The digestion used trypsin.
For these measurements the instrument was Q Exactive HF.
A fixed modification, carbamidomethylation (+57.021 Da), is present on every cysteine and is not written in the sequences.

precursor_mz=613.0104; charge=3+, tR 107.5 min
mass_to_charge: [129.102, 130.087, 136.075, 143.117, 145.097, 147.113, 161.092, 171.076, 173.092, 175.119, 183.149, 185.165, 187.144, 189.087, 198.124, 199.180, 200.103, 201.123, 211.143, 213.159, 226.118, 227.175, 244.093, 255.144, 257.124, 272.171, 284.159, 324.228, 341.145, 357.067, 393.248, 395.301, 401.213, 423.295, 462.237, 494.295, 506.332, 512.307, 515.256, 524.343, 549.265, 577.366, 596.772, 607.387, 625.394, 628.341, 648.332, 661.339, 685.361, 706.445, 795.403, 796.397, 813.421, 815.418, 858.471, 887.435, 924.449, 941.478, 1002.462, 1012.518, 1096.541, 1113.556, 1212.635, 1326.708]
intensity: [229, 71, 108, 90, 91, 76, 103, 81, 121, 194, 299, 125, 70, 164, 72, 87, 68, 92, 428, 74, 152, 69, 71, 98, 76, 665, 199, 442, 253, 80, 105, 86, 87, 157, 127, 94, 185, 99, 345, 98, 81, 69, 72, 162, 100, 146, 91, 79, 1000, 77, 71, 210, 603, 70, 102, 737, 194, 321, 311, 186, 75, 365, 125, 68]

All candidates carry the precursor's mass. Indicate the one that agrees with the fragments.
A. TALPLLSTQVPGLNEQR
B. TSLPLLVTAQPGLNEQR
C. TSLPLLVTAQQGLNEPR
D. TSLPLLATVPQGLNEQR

C; TSLPLLVTAQQGLNEPR.

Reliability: 99%
Annotated peaks:
- y1, 175.119
- y2, 272.171
- y3, 401.213
- y4, 515.256
- y5, 628.341
- y6, 685.361
- y7, 813.421
- y8, 941.478
- y9, 1012.518
- y10, 1113.556
- y11, 1212.635
- b2, 189.087
- b5, 512.307
- b6, 625.394
- y2-NH3, 255.144
- y7-H2O, 795.403
- y7-NH3, 796.397
- y8-NH3, 924.449
- y8-H2O^2, 462.237
- y10-NH3, 1096.541
- b2-H2O, 171.076
- b3-H2O, 284.159
- b5-H2O, 494.295
- b6-H2O, 607.387
- b7-H2O, 706.445
- a2, 161.092
- TA-CO internal, 145.097
- TA internal, 173.092
- LP-CO internal, 183.149
- LV-CO internal, 185.165
- LL-CO internal, 199.180
- AQ internal, 200.103
- SL internal, 201.123
- LP internal, 211.143
- LV internal, 213.159
- LL internal, 227.175
- NE internal, 244.093
- QQ internal, 257.124
- LPL internal, 324.228
- NEP internal, 341.145
- PLLV internal, 423.295
- PLLVT internal, 524.343